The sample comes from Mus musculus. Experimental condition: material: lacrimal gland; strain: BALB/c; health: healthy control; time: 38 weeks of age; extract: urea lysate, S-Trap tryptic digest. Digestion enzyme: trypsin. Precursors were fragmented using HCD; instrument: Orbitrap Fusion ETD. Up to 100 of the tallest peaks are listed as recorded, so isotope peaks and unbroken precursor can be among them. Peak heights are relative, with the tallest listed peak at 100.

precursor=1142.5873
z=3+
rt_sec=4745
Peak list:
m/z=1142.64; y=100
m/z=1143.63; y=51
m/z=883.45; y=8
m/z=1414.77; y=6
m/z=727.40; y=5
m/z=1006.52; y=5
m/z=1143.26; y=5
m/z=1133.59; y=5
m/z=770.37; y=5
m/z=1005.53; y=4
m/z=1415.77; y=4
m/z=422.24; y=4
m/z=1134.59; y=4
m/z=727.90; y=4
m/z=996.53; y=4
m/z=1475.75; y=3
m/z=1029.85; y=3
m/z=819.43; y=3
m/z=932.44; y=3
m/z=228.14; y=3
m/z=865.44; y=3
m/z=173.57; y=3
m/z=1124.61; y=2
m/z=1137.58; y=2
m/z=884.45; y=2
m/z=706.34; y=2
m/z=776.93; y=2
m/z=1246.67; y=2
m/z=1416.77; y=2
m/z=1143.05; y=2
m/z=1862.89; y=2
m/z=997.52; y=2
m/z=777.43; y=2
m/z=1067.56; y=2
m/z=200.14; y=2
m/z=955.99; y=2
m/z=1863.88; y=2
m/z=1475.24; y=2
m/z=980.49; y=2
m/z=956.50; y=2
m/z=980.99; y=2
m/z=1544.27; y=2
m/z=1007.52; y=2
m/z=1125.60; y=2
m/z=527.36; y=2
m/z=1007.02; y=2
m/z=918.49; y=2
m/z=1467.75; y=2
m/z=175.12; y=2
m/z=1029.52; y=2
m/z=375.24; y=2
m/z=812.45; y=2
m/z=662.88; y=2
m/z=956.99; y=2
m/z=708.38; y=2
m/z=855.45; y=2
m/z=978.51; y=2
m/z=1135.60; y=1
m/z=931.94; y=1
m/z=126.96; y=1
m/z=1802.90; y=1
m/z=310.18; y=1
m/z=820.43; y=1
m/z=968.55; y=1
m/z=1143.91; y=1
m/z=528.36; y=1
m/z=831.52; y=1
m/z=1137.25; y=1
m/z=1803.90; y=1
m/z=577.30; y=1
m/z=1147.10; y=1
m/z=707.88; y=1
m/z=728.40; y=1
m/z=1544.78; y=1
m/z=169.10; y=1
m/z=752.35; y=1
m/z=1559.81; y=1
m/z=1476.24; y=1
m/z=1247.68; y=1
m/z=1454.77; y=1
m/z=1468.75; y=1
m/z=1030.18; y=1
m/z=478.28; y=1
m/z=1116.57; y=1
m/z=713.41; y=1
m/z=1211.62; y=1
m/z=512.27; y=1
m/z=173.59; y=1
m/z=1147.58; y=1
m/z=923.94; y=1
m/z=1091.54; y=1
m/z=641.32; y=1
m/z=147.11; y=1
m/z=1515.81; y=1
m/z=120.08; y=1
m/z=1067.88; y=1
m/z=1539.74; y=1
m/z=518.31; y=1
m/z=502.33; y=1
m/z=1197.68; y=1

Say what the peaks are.
  1414.77 y13
  727.40 b13++
  1006.52 b19++
  1133.59 y10
  1005.53 y9
  1415.77 y13 13C
  1134.59 y10 13C
  727.90 b13++ 13C
  819.43 y7
  228.14 int(VAG)
  706.34 y6
  776.93 b14++
  1246.67 y11
  1416.77 y13 13C2
  997.52 b19-H2O++
  777.43 b14++ 13C
  955.99 b18++
  956.50 b18++ 13C
  1007.52 b19++ 13C2
  1007.02 b19++ 13C
  918.49 y8
  175.12 y1
  375.24 y3
  812.45 b15++
  662.88 b12++
  956.99 b18++ 13C2
  708.38 y13++ 13C
  1135.60 y10 13C2
  1802.90 y17
  820.43 y7 13C
  831.52 b8
  1803.90 y17 13C
  577.30 y5
  1147.10 b22++
  707.88 y13++
  728.40 b13++ 13C2
  1247.68 y11 13C
  1116.57 y10-NH3
  1515.81 y14
  518.31 b5

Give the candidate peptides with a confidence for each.
VPAHISLLHVEQEVAGDDTPALQSVLESDTVR
ID confidence: 99%
Alternatives: none found

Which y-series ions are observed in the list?
y1, y3, y5, y6, y7, y8, y9, y10, y11, y13, y14 and y17.